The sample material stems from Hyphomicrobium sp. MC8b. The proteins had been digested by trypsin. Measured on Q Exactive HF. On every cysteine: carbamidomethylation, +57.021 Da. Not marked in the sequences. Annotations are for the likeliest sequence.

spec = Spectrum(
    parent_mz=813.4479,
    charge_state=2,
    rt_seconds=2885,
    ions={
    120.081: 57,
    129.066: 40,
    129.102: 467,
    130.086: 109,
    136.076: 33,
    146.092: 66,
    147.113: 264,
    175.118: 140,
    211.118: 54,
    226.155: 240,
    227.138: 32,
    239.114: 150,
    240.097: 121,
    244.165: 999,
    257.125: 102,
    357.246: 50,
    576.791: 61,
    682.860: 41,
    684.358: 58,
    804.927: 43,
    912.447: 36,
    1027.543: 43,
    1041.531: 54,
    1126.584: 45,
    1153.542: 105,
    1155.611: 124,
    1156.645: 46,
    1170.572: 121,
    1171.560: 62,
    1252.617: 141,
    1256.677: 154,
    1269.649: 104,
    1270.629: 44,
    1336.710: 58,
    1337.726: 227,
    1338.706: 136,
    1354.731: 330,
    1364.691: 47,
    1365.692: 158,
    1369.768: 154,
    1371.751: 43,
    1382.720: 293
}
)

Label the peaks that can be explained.
ion	m/z
y1 +K	147.113
y2 +P	244.165
y3 +L	357.246
y11	1256.677
y12 +L	1369.768
b2 +QQ	257.125
b9	1041.531
b10 +E	1170.572
b11 +V	1269.649
b12 +L	1382.720
y1-H2O	129.102
y1-NH3	130.086
y2-H2O	226.155
y2-NH3	227.138
b2-H2O	239.114
b2-NH3	240.097
b10-NH3	1153.542
b10-H2O^2	576.791
b11-NH3	1252.617
b12-NH3	1365.692
b12-H2O^2	682.860
a12	1354.731
parent-NH3^2	804.927

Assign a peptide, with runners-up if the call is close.
QQLTGELRDEVLPK
How sure: 99%

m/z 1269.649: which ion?
Ion b11 is the peak at m/z 1269.649: the first 11 residues (QQLTGELRDEV), charge 1+.

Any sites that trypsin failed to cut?
1 missed: after R8.